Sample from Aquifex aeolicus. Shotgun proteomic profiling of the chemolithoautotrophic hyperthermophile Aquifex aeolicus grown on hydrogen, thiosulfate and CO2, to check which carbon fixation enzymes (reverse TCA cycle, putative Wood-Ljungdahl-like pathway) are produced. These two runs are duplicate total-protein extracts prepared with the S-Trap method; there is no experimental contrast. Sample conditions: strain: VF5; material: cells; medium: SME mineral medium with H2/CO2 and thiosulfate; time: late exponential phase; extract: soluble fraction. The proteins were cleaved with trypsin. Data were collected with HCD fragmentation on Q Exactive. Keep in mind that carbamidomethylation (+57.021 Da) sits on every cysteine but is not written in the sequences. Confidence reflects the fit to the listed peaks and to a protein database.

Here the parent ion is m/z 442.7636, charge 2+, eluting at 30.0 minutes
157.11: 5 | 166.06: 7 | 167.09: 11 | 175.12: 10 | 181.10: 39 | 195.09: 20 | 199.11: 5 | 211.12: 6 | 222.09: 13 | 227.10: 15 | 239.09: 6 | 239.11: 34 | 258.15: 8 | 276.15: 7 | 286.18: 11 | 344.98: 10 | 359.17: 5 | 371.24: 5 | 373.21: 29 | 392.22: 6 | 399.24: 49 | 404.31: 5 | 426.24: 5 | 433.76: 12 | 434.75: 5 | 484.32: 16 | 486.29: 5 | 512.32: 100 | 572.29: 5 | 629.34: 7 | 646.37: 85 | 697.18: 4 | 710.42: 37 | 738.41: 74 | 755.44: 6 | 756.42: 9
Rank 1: RIEIPEK
Assignment confidence: 0.98
Modified residues: none | Theoretical neutral mass: 883.5127 Da | From protein: MEMO1 family protein aq_890 (aq_890, O67039) | Location: 61-67 | Order not shown by the fragments: R1-E3
Peaks accounted for:
int(PE-28)	199.11
int(PE)	227.10
y2-18	258.15
y2	276.15
a3	371.24
y3	373.21
b3	399.24
parent-18^2	433.76
a4	484.32
y4	486.29
b4	512.32
a6	710.42
b6	738.41